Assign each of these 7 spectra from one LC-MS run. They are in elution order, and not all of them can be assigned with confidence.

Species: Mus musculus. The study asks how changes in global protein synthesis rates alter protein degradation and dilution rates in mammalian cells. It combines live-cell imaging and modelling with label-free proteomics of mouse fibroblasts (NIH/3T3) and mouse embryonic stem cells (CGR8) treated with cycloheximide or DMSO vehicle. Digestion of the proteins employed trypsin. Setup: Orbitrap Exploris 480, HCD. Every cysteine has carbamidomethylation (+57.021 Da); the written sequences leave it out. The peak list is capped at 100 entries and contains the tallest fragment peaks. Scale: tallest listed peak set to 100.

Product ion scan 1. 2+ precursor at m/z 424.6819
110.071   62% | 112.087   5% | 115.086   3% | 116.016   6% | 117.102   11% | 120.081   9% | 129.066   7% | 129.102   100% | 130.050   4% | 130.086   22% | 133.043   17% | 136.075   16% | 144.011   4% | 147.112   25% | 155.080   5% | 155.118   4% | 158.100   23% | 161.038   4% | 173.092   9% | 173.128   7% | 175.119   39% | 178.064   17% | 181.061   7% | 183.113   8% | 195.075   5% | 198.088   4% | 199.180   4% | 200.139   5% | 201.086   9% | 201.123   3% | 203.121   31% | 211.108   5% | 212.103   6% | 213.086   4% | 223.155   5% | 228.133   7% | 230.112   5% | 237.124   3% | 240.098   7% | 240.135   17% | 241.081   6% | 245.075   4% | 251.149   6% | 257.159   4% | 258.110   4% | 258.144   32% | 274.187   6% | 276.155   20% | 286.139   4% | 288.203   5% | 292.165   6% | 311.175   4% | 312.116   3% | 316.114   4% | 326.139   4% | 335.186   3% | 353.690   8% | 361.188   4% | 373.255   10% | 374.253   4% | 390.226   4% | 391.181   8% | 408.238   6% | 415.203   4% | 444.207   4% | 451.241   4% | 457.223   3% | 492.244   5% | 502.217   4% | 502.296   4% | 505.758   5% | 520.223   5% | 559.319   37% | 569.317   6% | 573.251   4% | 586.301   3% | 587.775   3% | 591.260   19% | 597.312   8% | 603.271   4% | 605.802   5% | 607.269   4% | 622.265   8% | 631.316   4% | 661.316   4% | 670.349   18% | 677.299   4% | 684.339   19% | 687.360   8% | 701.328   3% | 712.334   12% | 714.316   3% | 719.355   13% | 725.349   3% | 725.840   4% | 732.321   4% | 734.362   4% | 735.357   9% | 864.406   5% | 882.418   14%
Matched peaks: y1-H2O (129.102), y1-NH3 (130.086), y1 (147.112), a2 (230.112), b2-H2O (240.098), b2-NH3 (241.081), b2 (258.110), y2-H2O (258.144), y2 (276.155), b3-NH3 (312.116), y4-H2O (502.217), y4 (520.223), y5-H2O (573.251), y5 (591.260)
Putative peptide: QEADEEK
Chance of being right: 65%
Lower-ranked matches: other, probability 35%
Neutral mass: 847.349 Da

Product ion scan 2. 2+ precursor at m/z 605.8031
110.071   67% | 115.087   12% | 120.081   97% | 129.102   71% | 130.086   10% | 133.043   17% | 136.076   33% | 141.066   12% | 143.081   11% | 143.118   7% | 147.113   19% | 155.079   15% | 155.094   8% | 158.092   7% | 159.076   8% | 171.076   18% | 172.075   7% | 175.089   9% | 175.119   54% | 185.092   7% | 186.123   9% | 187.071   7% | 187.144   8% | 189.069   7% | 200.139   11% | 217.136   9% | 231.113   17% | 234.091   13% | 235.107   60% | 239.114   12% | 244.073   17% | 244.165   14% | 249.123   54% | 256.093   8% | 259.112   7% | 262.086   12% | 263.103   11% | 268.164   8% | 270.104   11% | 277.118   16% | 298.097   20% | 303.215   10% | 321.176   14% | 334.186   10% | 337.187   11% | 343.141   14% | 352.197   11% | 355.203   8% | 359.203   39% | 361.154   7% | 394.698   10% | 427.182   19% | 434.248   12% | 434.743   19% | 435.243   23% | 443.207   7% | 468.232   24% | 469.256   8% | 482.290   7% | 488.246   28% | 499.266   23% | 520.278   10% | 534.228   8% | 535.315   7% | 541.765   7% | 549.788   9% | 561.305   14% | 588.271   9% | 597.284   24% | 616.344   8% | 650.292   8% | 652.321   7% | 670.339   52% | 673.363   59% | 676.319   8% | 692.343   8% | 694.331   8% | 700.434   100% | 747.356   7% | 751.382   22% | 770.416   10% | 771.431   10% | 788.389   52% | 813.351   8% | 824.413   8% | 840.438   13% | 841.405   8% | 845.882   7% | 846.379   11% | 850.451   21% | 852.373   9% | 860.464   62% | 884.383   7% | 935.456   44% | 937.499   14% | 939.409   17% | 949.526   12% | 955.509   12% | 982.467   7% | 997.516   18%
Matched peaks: y1-H2O (129.102), y1-NH3 (130.086), a1 (133.043), y1 (147.113), a2 (234.091), b2-H2O (244.073), b2 (262.086), y3 (321.176), b3-H2O (343.141), b3 (361.154), precursor-NH3²⁺ (597.284), y7 (751.382), y8 (850.451), y9 (949.526)
Putative peptide: CTVVSETISSK
Chance of being right: 90%
Chemical formula: C49H87N13O20S
Matched intensity: 15%
Species: Mus musculus
Neutral mass: 1209.592 Da

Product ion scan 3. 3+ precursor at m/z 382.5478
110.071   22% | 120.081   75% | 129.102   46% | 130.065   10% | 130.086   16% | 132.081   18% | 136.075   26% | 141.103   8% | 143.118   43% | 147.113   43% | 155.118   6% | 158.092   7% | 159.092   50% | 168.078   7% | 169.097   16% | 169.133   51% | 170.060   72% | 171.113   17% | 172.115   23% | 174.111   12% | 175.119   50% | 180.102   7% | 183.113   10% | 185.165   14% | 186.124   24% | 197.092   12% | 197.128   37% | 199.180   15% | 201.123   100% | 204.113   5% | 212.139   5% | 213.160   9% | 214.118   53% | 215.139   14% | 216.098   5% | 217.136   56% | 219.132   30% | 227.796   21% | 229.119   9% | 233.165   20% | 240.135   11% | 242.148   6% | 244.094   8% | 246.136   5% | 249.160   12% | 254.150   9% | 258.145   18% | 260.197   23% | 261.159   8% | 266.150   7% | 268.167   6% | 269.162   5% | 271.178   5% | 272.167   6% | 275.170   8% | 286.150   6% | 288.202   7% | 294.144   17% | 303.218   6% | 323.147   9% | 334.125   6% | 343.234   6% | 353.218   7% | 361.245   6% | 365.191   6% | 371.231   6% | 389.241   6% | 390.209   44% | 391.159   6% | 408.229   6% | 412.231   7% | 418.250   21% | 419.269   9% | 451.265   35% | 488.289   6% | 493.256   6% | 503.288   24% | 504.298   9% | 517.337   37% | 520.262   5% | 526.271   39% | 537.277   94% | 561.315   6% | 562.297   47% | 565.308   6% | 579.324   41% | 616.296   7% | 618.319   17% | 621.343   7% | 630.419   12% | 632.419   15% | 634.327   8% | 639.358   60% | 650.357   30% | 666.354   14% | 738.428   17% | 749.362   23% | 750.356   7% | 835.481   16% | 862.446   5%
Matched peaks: a2 (143.118), y1-NH3 (158.092), b2 (171.113), y1 (175.119), y2 (303.218), y4 (503.288), y5 (618.319), y6 (749.362), y7 (862.446)
Putative peptide: AVLLMDAEKR
Chance of being right: 85%
Lower-ranked matches: other, probability 15%
Chemical formula: C49H88N14O15S
Matched intensity: 10%
Species: Mus musculus
Neutral mass: 1144.622 Da
Another precursor seems to contribute: VNVPVIGGHAGK (3+), giving y1 (147.113), b2 (214.118), y3 (275.170), y4 (412.231), y6 (526.271), y7 (639.358), y8 (738.428), y9 (835.481)

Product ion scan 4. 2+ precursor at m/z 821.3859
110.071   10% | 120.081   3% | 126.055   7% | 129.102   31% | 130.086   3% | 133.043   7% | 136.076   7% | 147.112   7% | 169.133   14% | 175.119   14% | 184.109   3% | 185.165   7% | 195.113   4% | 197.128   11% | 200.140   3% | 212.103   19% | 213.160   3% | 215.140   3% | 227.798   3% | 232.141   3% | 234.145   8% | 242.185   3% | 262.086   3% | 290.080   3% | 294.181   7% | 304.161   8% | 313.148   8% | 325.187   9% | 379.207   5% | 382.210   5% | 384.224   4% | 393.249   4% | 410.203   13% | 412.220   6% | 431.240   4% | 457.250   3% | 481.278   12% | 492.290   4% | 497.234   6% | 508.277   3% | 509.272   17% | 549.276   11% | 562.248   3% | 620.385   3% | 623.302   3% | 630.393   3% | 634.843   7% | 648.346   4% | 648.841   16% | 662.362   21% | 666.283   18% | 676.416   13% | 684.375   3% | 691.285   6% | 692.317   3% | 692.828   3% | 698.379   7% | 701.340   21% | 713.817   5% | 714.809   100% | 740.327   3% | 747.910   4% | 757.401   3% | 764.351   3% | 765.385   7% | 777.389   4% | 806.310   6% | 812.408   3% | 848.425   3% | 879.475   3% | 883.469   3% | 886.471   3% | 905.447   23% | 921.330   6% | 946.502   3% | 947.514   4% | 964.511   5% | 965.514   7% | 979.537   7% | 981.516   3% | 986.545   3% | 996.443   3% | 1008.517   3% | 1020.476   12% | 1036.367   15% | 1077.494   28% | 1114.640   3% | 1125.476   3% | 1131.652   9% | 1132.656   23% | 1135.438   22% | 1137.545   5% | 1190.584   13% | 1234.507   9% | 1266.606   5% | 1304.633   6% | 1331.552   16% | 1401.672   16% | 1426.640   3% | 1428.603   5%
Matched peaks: -
Putative peptide: no confident match
Neutral mass: 1640.757 Da

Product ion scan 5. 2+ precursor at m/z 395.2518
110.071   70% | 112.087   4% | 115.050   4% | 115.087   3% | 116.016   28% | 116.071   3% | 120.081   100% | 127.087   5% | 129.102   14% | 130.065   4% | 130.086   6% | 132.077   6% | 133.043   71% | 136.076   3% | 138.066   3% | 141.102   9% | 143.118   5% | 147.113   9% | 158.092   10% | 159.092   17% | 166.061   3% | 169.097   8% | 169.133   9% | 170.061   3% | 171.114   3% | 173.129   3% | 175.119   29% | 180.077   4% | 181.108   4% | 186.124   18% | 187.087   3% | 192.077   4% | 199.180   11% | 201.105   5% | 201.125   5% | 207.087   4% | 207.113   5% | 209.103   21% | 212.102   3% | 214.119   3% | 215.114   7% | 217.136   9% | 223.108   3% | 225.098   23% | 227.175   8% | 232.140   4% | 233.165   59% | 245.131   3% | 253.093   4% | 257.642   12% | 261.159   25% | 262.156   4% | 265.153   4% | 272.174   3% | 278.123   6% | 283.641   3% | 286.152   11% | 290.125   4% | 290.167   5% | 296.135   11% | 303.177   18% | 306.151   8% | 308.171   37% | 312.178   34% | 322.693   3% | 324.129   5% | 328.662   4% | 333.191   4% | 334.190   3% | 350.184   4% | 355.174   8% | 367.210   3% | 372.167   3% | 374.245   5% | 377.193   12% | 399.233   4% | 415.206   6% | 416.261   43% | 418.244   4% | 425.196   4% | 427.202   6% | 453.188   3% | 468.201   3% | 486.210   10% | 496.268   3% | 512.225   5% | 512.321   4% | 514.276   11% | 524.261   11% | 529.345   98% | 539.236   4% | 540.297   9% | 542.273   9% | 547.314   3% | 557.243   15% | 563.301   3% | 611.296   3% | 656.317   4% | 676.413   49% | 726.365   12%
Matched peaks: imm(R-NH3) (112.087), imm(F) (120.081), y1-NH3 (158.092), y1 (175.119), y2-NH3 (215.114), y2 (232.140), a2 (233.165), b2 (261.159), y3-NH3 (286.152), y3 (303.177), b3 (374.245), y4-NH3 (399.233), y4 (416.261), y5-NH3 (512.321), y5 (529.345), y6 (676.413)
Putative peptide: IFLLAGR
Chance of being right: 90%
Chemical formula: C38H64N10O8
Matched intensity: 39%
Neutral mass: 788.489 Da

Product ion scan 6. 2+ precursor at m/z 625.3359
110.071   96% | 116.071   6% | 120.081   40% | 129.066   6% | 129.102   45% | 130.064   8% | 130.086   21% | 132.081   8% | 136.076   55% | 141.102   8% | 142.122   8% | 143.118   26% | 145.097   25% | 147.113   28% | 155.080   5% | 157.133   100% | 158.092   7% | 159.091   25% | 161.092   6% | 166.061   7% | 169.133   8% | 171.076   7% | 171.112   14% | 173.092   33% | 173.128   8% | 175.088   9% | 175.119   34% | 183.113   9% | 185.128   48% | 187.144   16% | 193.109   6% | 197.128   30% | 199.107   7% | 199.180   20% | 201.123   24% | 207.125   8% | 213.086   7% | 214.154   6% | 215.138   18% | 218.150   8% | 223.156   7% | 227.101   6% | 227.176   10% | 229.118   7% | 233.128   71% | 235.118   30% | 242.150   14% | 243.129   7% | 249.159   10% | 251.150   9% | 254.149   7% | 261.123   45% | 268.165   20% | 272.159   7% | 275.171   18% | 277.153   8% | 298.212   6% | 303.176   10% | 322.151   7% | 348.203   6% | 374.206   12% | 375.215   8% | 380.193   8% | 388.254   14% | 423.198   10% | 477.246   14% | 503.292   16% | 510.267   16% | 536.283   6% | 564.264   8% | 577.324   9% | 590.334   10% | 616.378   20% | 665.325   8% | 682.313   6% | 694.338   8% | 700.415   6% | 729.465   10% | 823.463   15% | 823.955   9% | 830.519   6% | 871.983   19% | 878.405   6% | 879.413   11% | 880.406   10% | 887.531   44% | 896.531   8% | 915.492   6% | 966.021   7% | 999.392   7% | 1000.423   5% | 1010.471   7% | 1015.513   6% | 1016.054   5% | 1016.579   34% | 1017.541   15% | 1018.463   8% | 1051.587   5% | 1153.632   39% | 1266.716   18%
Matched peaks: -
Putative peptide: no confident match
Neutral mass: 1248.657 Da

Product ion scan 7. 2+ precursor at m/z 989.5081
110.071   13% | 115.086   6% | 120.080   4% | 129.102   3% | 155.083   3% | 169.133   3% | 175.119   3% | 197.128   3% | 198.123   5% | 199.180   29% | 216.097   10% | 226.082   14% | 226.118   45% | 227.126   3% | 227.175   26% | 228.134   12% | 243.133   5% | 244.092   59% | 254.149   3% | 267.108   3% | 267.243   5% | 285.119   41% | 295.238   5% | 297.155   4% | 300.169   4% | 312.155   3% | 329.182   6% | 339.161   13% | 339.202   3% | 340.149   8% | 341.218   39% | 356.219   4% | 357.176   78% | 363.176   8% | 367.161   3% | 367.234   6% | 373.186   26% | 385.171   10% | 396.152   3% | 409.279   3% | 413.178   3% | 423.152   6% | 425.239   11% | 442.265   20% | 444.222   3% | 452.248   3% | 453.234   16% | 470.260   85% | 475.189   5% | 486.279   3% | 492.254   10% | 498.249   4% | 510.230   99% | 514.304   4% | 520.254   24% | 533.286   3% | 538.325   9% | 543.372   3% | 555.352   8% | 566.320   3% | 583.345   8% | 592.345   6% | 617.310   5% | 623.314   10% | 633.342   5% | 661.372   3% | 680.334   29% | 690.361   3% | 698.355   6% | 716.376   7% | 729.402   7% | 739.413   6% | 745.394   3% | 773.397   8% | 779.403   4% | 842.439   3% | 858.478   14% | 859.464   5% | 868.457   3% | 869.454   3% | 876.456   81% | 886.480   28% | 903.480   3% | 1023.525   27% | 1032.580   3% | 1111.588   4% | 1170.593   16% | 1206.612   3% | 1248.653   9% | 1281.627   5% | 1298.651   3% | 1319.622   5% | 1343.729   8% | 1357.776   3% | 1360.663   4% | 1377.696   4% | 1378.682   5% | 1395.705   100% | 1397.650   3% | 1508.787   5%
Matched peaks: -
Putative peptide: no reliable match
Neutral mass: 1977.002 Da